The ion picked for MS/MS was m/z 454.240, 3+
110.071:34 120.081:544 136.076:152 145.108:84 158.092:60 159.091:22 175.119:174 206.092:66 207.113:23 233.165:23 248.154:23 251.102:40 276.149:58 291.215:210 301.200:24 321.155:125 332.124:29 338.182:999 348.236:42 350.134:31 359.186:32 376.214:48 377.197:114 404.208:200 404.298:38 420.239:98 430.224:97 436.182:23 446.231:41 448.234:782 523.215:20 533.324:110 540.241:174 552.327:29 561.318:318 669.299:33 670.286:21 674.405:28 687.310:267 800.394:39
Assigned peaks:
175.119  y1
338.182  y2
540.241  y4
687.310  y5
800.394  y6
276.149  b1
377.197  b2
448.234  b3
561.318  b4
674.405  b5
158.092  y1-NH3
321.155  y2-NH3
436.182  y3-NH3
523.215  y4-NH3
669.299  y5-H2O
670.286  y5-NH3
359.186  b2-H2O
430.224  b3-H2O
248.154  a1
420.239  a3
533.324  a4
332.124  internal FSD-H2O
350.134  internal FSD
120.081  F immonium
136.076  Y immonium
145.108  cleaved tag
Top hit: [iTRAQ4plex]-MTAIIFSDYR
Probability: 0.99
Formula: C59[13C]3H97N14[15N]O17S
Monoisotopic mass: 1359.6979 Da
Share of listed intensity explained: 84%
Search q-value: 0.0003
Protein: Golgi apparatus protein 1 (Glg1, Q61543)
Protein positions: 219-228
Organism: Mus musculus
Residues the ladder does not order: S7-D8

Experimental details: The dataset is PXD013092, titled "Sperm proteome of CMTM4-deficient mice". Sampled organism(s): Mus musculus. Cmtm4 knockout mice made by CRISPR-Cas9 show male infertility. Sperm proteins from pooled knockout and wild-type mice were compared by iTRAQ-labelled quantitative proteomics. Experimental condition: material: sperm; itraq mix: Cmtm4 knockout and wild type. Protease: trypsin. The data come from Q Exactive.